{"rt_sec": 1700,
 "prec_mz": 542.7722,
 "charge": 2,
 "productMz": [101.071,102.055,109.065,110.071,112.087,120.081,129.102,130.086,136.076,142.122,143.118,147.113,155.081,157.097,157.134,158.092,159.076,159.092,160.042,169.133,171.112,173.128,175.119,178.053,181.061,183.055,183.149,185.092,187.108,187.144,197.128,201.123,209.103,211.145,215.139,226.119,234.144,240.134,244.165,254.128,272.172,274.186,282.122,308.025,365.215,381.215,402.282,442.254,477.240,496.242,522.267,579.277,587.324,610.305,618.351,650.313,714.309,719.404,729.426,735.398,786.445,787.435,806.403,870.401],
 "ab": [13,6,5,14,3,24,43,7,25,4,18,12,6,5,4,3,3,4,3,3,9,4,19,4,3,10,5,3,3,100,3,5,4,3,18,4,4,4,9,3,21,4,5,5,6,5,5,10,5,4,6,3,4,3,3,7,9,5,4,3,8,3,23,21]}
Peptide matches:
  TIGVAM[+15.9949]DFSK, 99%
Chemical formula: C47H77N11O16S
Theoretical neutral mass: 1083.5270 Da
Intensity explained: 49%
Backbone bonds with an ion: 6 of 9
Observed mass: 1083.530 Da
Identified fragments:
147.113	y1
234.144	y2
381.215	y3
496.242	y4
714.309	y6
870.401	y8
215.139	b2
129.102	y1-H2O
130.086	y1-NH3
579.277	y5-CH4SO
650.313	y6-CH4SO
806.403	y8-CH4SO
197.128	b2-H2O
187.144	a2
244.165	a3
120.081	F immonium

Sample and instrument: Sample species: Nicotiana benthamiana. The study searches for proteins that interact with lipid droplet biogenesis factors in plants. GFP-tagged Arabidopsis LDIP and SEIPIN1 (with or without co-expressed LEC2) or free GFP were transiently expressed in Nicotiana benthamiana leaves and captured on GFP-Trap beads, and co-purified proteins were identified by mass spectrometry. Experimental condition: material: leaf GFP affinity capture eluate; extract: GFP-Trap pull-down, in-gel trypsin digest. Proteolysis: trypsin. For these measurements the instrument was Q Exactive.